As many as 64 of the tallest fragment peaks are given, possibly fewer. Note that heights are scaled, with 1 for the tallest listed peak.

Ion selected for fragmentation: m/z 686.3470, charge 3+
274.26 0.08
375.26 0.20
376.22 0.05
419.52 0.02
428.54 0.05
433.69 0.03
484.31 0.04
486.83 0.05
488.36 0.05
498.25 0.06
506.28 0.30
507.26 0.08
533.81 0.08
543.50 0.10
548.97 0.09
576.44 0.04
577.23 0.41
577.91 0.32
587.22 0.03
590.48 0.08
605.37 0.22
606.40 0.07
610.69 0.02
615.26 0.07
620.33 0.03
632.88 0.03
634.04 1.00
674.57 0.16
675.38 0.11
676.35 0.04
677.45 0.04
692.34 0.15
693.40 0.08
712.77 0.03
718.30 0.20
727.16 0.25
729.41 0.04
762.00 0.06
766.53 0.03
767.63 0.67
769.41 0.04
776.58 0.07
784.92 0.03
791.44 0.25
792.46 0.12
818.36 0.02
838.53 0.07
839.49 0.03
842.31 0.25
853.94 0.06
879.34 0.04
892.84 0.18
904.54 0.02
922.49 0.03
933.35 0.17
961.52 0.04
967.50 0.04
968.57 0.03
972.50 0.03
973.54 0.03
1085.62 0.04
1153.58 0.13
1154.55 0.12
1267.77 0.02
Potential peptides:
1) [TMT6plex]-AC[Carbamidomethyl]DVYEEGLVSVMTVR: 99%
Chemical formula: C85[13C]4H146N21[15N]O29S2; Mass error: +1.0 ppm; Matched intensity: 68%; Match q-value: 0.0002; Organism: Paratrimastix pyriformis; Stretches of unproven order: A1-Y5, V10-S11, V15-R16
Peak annotations:
274.26 0.08 [y(2)]
375.26 0.20 [y(3)]
376.22 0.05 [y(3) iso1]
419.52 0.02 [?]
428.54 0.05 [?]
433.69 0.03 [?]
484.31 0.04 [?]
486.83 0.05 [?]
488.36 0.05 [y(4)-H2O]
498.25 0.06 [?]
506.28 0.30 [y(4)]
507.26 0.08 [y(4) iso1]
533.81 0.08 [?]
543.50 0.10 [?]
548.97 0.09 [b(7)^2]
576.44 0.04 [?]
577.23 0.41 [b(8)^2]
577.91 0.32 [?]
587.22 0.03 [?]
590.48 0.08 [?]
605.37 0.22 [y(5)]
606.40 0.07 [y(5) iso1]
610.69 0.02 [?]
615.26 0.07 [?]
620.33 0.03 [?]
632.88 0.03 [?]
634.04 1.00 [b(9)^2]
674.57 0.16 [b(10)-H2O^2]
675.38 0.11 [?]
676.35 0.04 [?]
677.45 0.04 [?]
692.34 0.15 [y(6) or y(12)^2]
693.40 0.08 [?]
712.77 0.03 [?]
718.30 0.20 [?]
727.16 0.25 [b(11)^2]
729.41 0.04 [?]
762.00 0.06 [?]
766.53 0.03 [?]
767.63 0.67 [b(12)-H2O^2]
769.41 0.04 [?]
776.58 0.07 [b(12)^2]
784.92 0.03 [?]
791.44 0.25 [y(7)]
792.46 0.12 [y(7) iso1]
818.36 0.02 [?]
838.53 0.07 [b(5)]
839.49 0.03 [b(5) iso1]
842.31 0.25 [b(13)^2]
853.94 0.06 [?]
879.34 0.04 [?]
892.84 0.18 [b(14)^2]
904.54 0.02 [y(8)]
922.49 0.03 [?]
933.35 0.17 [?]
961.52 0.04 [y(9)]
967.50 0.04 [b(6)]
968.57 0.03 [b(6) iso1]
972.50 0.03 [?]
973.54 0.03 [?]
1085.62 0.04 [?]
1153.58 0.13 [b(8)]
1154.55 0.12 [?]
1267.77 0.02 [?]

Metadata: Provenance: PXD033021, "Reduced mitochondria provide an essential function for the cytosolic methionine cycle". Taxonomy: Paratrimastix pyriformis. Experimental condition: material: cells; tmt channels: differential centrifugation subcellular fractions (LOPIT). enzyme=trypsin. Mass spectrometer Orbitrap Fusion, fragmentation CID. Fragment m/z values are accurate only to about 0.5.